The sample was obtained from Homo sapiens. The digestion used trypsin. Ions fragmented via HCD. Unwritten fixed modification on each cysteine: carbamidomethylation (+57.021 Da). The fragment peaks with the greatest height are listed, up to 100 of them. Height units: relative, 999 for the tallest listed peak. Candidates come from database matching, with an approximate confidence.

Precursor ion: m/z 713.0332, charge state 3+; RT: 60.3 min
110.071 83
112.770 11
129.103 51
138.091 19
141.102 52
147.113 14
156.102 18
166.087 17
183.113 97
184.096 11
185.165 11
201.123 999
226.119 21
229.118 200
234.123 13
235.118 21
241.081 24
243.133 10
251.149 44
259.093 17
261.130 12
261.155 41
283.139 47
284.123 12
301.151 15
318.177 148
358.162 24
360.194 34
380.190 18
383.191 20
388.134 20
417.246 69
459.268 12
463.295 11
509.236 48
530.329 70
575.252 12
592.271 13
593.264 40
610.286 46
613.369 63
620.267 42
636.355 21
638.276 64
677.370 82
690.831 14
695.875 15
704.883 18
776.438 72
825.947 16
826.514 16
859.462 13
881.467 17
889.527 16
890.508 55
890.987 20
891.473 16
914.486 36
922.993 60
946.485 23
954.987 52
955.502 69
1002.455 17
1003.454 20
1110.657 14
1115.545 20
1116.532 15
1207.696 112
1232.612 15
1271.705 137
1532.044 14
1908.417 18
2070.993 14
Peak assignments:
- y1, 147.113
- y2, 261.155
- y3, 318.177
- y4, 417.246
- y5, 530.329
- y6, 677.370
- y7, 776.438
- y8, 889.527
- y12, 1271.705
- y12++, 636.355
- y13++, 704.883
- y15++, 825.947
- y17++, 954.987
- b2, 229.118
- b3, 358.162
- b10++, 575.252
- y1-H2O, 129.103
- y3-NH3, 301.151
- y6-CH4SO, 613.369
- y11-CH4SO, 1110.657
- y12-CH4SO, 1207.696
- y13-H2O++, 695.875
- y16-H2O++, 881.467
- y17-CH4SO++, 922.993
- y17-NH3++, 946.485
- b9-H2O, 1002.455
- a2, 201.123
- int HP, 235.118
- int EE-H2O, 241.081
- int LE, 243.133
- int LH, 251.149
- int EE, 259.093
- int PGE, 284.123
- int LVM(+15.99), 360.194
- int ELH, 380.190
- int PGEV, 383.191
- int EEE, 388.134
- int EELH, 509.236
- H immonium, 110.071
- b9-H2O M+1, 1003.454
Best candidate: DLEEELHPGEVLVM(+15.99)LVGNK, probability 99%
Modifications: oxidation on M14
Chemical formula: C93H153N23O32S
Calculated mass: 2136.0773 Da
Protein's organism: Homo sapiens
Neutral mass: 2136.078 Da
Residues whose order the peaks leave open: D1-L2, E5-L6, P8-E10